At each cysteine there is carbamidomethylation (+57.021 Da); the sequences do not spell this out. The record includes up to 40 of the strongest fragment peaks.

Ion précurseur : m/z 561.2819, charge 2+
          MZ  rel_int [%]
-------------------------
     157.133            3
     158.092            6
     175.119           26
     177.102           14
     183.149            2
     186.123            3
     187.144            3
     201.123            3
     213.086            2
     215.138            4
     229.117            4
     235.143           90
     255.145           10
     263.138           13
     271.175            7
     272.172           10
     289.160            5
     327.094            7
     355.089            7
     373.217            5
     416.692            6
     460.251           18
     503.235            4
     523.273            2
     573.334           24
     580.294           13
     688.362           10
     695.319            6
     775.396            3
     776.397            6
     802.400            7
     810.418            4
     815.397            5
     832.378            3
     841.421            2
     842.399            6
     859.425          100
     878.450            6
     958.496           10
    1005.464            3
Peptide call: YVGNDLSTPR
Match confidence: almost certain, 99%
Mods: none
Precursor error: -1.8 ppm
Bonds covered: 9 of 9
Organism: Ruegeria pomeroyi
Marked peaks: y1 = 175.12; y2 = 272.17; y3 = 373.22; y4 = 460.25; y5 = 573.33; y6 = 688.36; y7 = 802.40; y8 = 859.43; y9 = 958.50; b2 = 263.14; y1-NH3 = 158.09; y2-NH3 = 255.15; y8-H2O = 841.42; y8-NH3 = 842.40; b8-H2O = 832.38; a2 = 235.14; int(LS) = 201.12; int(DL) = 229.12

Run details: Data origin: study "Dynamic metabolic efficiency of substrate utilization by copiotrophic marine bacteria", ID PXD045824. The study covers Alteromonas macleodii and Ruegeria pomeroyi DSS-3. Recorded for this sample: strain: DSS-3; material: cells; medium: acetate. The protease used was trypsin. The spectra were recorded on Orbitrap Fusion.